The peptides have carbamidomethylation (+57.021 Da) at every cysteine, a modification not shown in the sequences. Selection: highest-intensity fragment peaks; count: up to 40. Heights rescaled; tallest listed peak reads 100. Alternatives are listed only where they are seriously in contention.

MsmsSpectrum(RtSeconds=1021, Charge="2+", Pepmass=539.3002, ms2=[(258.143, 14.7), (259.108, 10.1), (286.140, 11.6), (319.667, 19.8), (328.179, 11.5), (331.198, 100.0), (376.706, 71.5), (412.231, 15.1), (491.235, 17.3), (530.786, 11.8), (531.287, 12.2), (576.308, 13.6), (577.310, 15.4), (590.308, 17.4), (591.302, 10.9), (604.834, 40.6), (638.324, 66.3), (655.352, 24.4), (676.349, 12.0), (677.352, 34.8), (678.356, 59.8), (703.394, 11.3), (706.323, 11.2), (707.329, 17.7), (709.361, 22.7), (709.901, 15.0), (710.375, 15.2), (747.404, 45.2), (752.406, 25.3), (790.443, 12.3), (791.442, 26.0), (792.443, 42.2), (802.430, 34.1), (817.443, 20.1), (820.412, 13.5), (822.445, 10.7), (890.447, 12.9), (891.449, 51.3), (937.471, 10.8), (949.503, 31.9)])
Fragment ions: 331.198 y3 | 802.430 y8 | 949.503 y9 | 747.404 b7 | 530.786 precursor-NH3²⁺ | 531.287 precursor-NH3²⁺ isotope
Sequence: KFGSVLDPSK (highly likely)
PTMs: none | Chemical formula: C49H80N12O15 | Calculated mass: 1076.5866 Da | Cleavages seen: 3 of 9 | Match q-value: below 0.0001 | Source protein: Polyhydroxyalkanoic acid system protein (MXAN_4137, Q1D4W1) | Taxon: Myxococcus xanthus | Neutral mass: 1076.586 Da
Likely also present: EFETATDLAPEHQK/3 at m/z 539.26, with 412.231 y3 | 638.324 y5 | 709.361 y6 | 822.445 y7 | 937.471 y8

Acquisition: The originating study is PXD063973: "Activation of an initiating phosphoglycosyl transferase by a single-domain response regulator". organism=Myxococcus xanthus DK 1622. Sample details: strain: DK1622 background; material: cells. Proteins were cut into peptides with trypsin. Setup: Orbitrap Exploris 480, HCD.